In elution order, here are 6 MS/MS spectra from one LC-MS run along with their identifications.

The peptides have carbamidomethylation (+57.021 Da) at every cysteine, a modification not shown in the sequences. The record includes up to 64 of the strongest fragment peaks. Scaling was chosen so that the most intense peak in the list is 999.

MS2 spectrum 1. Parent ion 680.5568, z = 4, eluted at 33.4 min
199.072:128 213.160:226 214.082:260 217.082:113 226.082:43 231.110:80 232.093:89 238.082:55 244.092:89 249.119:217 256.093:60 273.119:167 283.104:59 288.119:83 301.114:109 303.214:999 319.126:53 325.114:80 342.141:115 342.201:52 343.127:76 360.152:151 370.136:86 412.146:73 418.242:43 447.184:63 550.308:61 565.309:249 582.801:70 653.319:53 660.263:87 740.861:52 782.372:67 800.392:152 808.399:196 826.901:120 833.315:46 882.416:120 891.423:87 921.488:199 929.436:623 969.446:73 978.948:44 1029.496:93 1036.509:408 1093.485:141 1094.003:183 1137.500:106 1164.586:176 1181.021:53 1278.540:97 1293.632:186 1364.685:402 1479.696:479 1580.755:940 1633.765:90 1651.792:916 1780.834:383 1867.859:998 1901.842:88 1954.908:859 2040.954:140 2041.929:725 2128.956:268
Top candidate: SSGQSSGSSSSEATDAEKDLQDFDKR 99%
Interpreted peaks:
y_2+ +KR: 303.214
y_3+ +D: 418.242
y_4+ +F: 565.309
y_6+ +QD: 808.399
y_7+ +L: 921.488
y_8+ +D: 1036.509
y_9+ +K: 1164.586
y_9++: 582.801
y_10+ +E: 1293.632
y_11+ +A: 1364.685
y_12+ +D: 1479.696
y_13+ +T: 1580.755
y_14+ +A: 1651.792
y_15+ +E: 1780.834
y_16+ +S: 1867.859
y_17+ +S: 1954.908
y_18+ +S: 2041.929
y_19+ +S: 2128.956
y_20++ +G: 1093.485
b_3+ +SSG: 232.093
b_4+ +Q: 360.152
b_5+ +S: 447.184
y_13-NH3++: 782.372
y_14-H2O+: 1633.765
y_15-NH3++: 882.416
y_17-NH3++: 969.446
b_3-H2O+: 214.082
b_4-H2O+: 342.141
b_4-NH3+: 343.127
b_8-H2O+: 660.263
internal-SE-H2O: 199.072
internal-SE: 217.082
internal-QD: 244.092
internal-SGQ: 273.119
internal-SEA: 288.119
internal-SSGS: 319.126

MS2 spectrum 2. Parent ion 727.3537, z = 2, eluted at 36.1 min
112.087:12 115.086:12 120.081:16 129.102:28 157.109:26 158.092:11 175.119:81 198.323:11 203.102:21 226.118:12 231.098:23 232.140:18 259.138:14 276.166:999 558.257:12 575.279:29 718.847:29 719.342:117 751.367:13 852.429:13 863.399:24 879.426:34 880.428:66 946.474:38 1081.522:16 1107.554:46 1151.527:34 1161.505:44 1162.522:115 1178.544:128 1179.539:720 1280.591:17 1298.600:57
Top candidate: RFWFNQPSDTR 90%
Interpreted peaks:
y_1+ +R: 175.119
y_2+ +T: 276.166
y_5+ +PSD: 575.279
b_5+: 751.367
b_6+ +Q: 879.426
b_9+ +PSD: 1178.544
y_1-H2O+: 157.109
y_1-NH3+: 158.092
y_2-NH3+: 259.138
y_5-NH3+: 558.257
b_9-NH3+: 1161.505
parent-NH3++: 718.847
internal-QP: 226.118
imm. R-NH3: 112.087
imm. F: 120.081

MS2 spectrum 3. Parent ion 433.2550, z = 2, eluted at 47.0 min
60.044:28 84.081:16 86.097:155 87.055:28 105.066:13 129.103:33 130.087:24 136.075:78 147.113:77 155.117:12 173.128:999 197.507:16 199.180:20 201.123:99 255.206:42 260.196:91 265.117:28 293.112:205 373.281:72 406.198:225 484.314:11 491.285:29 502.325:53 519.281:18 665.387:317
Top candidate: SIYELIK 99%
Interpreted peaks:
y_1+ +K: 147.113
y_2+ +I: 260.196
y_3+ +L: 373.281
y_4+ +E: 502.325
y_5+ +Y: 665.387
b_2+ +SI: 201.123
y_1-H2O+: 129.103
y_1-NH3+: 130.087
y_4-H2O+: 484.314
a_1+: 60.044
a_2+: 173.128
internal-YE-CO: 265.117
internal-YE: 293.112
internal-IYE: 406.198
internal-IYEL: 519.281
imm. K-NH3: 84.081
imm. L/I: 86.097
imm. Y: 136.075

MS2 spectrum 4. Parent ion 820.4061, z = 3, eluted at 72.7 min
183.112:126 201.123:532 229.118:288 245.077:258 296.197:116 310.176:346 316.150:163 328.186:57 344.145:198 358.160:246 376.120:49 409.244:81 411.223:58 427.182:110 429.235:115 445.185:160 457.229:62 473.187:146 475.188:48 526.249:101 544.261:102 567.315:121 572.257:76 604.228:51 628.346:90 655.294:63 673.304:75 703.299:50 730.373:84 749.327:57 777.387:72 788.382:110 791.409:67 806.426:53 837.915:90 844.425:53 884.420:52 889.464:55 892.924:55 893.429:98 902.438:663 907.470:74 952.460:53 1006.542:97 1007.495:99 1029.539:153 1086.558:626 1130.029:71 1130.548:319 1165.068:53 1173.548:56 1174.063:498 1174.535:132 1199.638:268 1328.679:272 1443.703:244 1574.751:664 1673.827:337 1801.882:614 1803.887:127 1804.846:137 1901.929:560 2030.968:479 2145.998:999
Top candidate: ISLDEVEVMDELGKGNYGTVYK 99%
Interpreted peaks:
y_2+ +YK: 310.176
y_3+ +V: 409.244
y_5+ +GT: 567.315
y_6+ +Y: 730.373
y_7+ +N: 844.425
y_9+ +KG: 1029.539
y_10+ +G: 1086.558
y_11+ +L: 1199.638
y_12+ +E: 1328.679
y_13+ +D: 1443.703
y_14+ +M: 1574.751
y_15+ +V: 1673.827
y_17+ +VE: 1901.929
y_18+ +E: 2030.968
y_19+ +D: 2145.998
y_20++ +L: 1130.029
y_21++ +S: 1173.548
b_2+ +IS: 201.123
b_4+ +LD: 429.235
y_8-NH3+: 884.420
y_16-H2O++: 892.924
y_16-NH3++: 893.429
b_2-H2O+: 183.112
b_3-H2O+: 296.197
b_4-H2O+: 411.223
internal-LD: 229.118
internal-DE: 245.077
internal-SLD: 316.150
internal-VEV: 328.186
internal-DEV: 344.145
internal-LDE: 358.160
internal-MDE: 376.120
internal-LDEV: 457.229
internal-DEVE: 473.187
internal-EVMD: 475.188

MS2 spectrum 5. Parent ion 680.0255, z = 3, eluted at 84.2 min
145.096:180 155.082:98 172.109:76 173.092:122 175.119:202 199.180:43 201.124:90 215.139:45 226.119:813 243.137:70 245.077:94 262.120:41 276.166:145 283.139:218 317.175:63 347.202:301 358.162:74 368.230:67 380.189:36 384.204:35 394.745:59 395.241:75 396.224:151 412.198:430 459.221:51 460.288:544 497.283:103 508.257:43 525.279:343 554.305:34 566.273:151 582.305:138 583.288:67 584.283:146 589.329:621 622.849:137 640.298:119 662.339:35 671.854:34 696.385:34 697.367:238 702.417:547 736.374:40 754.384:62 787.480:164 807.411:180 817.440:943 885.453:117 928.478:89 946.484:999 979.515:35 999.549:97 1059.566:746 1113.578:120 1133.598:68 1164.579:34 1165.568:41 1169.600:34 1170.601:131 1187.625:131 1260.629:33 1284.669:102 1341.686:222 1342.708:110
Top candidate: TAPQWIGPQLEDLELATR 99%
Interpreted peaks:
y_1+ +R: 175.119
y_2+ +T: 276.166
y_3+ +A: 347.202
y_4+ +L: 460.288
y_5+ +E: 589.329
y_6+ +L: 702.417
y_7+ +D: 817.440
y_8+ +E: 946.484
y_9+ +L: 1059.566
y_10+ +Q: 1187.625
y_11+ +P: 1284.669
y_12+ +G: 1341.686
b_2+ +TA: 173.092
b_5+ +PQW: 584.283
b_6+ +I: 697.367
b_7+ +G: 754.384
y_8-H2O+: 928.478
y_10-H2O+: 1169.600
y_10-NH3+: 1170.601
y_12-H2O++: 662.339
b_2-H2O+: 155.082
b_4-H2O+: 380.189
b_5-H2O+: 566.273
b_7-H2O+: 736.374
a_2+: 145.096
internal-PQ: 226.119
internal-ED: 245.077
internal-GPQ: 283.139
internal-LED: 358.162
internal-IGPQ: 396.224
internal-PQW: 412.198
internal-PQWI: 525.279
internal-PQWIG: 582.305

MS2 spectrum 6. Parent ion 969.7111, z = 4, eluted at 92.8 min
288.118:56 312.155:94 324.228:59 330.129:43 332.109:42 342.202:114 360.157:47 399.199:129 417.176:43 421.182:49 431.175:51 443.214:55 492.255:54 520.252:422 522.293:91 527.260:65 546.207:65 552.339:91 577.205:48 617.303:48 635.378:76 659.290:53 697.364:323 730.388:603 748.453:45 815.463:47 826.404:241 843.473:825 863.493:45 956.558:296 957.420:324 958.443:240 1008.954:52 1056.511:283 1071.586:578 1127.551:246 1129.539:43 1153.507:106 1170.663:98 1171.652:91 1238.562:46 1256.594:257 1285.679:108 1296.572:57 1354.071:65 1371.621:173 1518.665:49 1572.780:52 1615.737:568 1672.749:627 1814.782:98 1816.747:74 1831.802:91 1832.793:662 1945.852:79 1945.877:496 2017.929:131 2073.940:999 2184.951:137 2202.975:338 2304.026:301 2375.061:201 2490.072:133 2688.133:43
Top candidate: AHPDVPIIIDVDTDATEGALCGPFDEAVMEGLQHDK 99%
Interpreted peaks:
y_3+ +HDK: 399.199
y_4+ +Q: 527.260
y_6+ +GL: 697.364
y_7+ +E: 826.404
y_9+ +VM: 1056.511
y_10+ +A: 1127.551
y_11+ +E: 1256.594
y_12+ +D: 1371.621
y_14+ +PF: 1615.737
y_15+ +G: 1672.749
y_16+ +C: 1832.793
y_17+ +L: 1945.877
y_18++ +A: 1008.954
y_19+ +G: 2073.940
y_20+ +E: 2202.975
y_21+ +T: 2304.026
y_22+ +A: 2375.061
y_23+ +D: 2490.072
b_4+: 421.182
b_5+ +V: 520.252
b_6+ +P: 617.303
b_7+ +I: 730.388
b_8+ +I: 843.473
b_9+ +I: 956.558
b_10+ +D: 1071.586
b_11+ +V: 1170.663
b_12+ +D: 1285.679
b_15+ +TDA: 1572.780
y_16-H2O+: 1814.782
y_20-H2O+: 2184.951
y_25-H2O+: 2688.133
a_5+: 492.255
internal-TDA: 288.118
internal-PDV: 312.155
internal-PII: 324.228
internal-DVD: 330.129
internal-DTD: 332.109
internal-IID: 342.202
internal-PFD: 360.157
internal-GPFD: 417.176
internal-DVDT: 431.175
internal-IDVD: 443.214
internal-PDVPI: 522.293
internal-PIIID: 552.339
internal-PDVPII: 635.378

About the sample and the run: Species: Sordaria macrospora. Experimental condition: strain: R19027 (wild type); genotype: wild type; genome: PRJNA391581; material: mycelium; time: 7 days; medium: BMM liquid medium; method: trypsin digestion, pH 8. The digesting enzyme was trypsin.